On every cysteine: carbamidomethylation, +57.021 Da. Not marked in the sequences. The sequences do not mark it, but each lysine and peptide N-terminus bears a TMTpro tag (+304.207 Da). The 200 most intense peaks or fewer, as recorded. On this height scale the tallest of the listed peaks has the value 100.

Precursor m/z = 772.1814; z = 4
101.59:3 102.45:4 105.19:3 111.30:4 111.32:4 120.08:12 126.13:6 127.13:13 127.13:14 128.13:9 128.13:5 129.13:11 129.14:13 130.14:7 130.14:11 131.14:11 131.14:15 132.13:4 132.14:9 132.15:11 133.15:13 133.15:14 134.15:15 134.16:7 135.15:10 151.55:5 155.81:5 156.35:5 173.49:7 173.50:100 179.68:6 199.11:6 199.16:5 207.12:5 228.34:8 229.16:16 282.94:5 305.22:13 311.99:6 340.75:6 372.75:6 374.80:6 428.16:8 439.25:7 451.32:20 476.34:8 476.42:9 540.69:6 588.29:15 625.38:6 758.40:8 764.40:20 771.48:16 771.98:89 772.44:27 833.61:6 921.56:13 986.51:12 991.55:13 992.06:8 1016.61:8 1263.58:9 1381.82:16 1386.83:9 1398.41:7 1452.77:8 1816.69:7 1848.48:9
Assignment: VMDNLNLPKPQQIDIAVPANMR - good
Modifications: only the fixed ones
Molecular formula: C123[13C]14H231N33[15N]4O38S2
Mass error: -3.5 ppm
Matched intensity: 36%
Source protein: Persulfide dioxygenase ETHE1, mitochondrial (Ethe1, Q9DCM0)
Residues: 225-246
Peak identities:
126.13: reporter ion
127.13: reporter ion
127.13: reporter ion
128.13: reporter ion
128.13: reporter ion
129.13: reporter ion
129.14: reporter ion
130.14: reporter ion
130.14: reporter ion
131.14: reporter ion
131.14: reporter ion
132.14: reporter ion
132.15: reporter ion
133.15: reporter ion
133.15: reporter ion
134.15: reporter ion
134.16: reporter ion
135.15: reporter ion
305.22: cleaved tag
588.29: y5
758.40: y7
764.40: b4
986.51: y9
991.55: y15²⁺
992.06: y15²⁺ M+1
1452.77: y13

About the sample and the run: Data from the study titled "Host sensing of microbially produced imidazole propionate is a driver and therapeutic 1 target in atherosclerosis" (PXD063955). The sample was prepared from Mus musculus. Proteins were subjected to digestion with trypsin. Mass spectrometer Orbitrap Fusion, fragmentation HCD.